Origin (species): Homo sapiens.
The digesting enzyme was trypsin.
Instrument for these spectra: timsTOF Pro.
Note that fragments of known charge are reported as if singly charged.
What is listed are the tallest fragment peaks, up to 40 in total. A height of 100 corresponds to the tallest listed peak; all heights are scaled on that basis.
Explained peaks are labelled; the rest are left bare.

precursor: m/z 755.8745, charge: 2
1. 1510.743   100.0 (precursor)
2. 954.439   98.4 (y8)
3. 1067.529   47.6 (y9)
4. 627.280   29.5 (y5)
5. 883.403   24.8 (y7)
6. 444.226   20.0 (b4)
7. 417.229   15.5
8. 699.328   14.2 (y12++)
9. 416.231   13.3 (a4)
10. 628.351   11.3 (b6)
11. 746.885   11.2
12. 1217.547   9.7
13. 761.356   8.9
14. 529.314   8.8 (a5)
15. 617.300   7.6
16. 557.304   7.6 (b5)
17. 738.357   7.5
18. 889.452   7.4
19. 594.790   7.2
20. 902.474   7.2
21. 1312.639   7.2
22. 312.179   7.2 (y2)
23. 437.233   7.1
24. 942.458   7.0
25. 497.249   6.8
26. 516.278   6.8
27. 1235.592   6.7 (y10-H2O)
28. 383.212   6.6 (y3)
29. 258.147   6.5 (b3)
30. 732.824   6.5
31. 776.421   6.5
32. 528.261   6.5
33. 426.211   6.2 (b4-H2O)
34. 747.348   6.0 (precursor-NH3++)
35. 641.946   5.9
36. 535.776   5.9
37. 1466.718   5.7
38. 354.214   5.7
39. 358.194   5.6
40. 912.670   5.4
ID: LSGWLAQQEDAHR
Confidence in the match: high
Mods: none
Mass error: +1.3 ppm
Cleavages seen: 8 of 12
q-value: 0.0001
Protein: Patatin-like phospholipase domain-containing protein 6 (PNPLA6, Q8IY17)
Organism: Homo sapiens
Residues whose order the peaks leave open: S2-G3, E9-D10, H12-R13